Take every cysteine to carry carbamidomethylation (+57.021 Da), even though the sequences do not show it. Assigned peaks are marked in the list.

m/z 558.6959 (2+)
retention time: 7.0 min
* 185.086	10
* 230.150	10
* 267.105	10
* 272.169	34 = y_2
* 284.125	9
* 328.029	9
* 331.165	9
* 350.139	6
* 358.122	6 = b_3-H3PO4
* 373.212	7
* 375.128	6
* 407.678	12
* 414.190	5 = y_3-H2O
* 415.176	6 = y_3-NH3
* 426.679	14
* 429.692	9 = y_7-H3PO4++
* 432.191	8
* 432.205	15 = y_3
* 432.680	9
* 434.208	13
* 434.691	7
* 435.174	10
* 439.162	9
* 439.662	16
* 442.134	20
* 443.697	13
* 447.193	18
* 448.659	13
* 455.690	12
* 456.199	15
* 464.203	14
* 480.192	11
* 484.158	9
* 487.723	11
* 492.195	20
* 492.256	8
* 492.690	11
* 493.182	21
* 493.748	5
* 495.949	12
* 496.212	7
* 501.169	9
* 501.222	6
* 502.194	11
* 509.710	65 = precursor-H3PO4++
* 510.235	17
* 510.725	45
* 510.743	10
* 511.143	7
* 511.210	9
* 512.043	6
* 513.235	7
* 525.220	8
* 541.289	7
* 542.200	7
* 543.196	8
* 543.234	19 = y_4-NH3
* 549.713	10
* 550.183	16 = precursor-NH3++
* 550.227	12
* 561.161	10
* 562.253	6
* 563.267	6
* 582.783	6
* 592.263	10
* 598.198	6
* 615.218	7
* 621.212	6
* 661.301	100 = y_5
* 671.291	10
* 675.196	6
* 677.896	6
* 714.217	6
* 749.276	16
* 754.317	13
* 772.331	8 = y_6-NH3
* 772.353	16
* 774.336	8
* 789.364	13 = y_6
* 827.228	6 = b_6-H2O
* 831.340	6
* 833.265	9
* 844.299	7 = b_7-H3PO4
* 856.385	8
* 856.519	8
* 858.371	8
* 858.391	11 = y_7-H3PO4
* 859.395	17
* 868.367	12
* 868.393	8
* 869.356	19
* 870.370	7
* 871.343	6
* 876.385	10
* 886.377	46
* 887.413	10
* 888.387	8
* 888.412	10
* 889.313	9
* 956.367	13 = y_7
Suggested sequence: CS[+79.9663]QTQCPR
Confidence: 0.99
Elemental formula: C38H66N15O18PS2
Error: -10.5 ppm
Cleavages seen: 5 of 7
Protein: Protein PML (PML, P29590)
Species: Homo sapiens
Measured neutral mass: 1115.377 Da
Order taken from the database: T4-Q5, P7-R8

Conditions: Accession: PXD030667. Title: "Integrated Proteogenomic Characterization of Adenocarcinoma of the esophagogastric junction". Sample species: Homo sapiens. enzyme=trypsin. For these measurements the instrument was autoflex.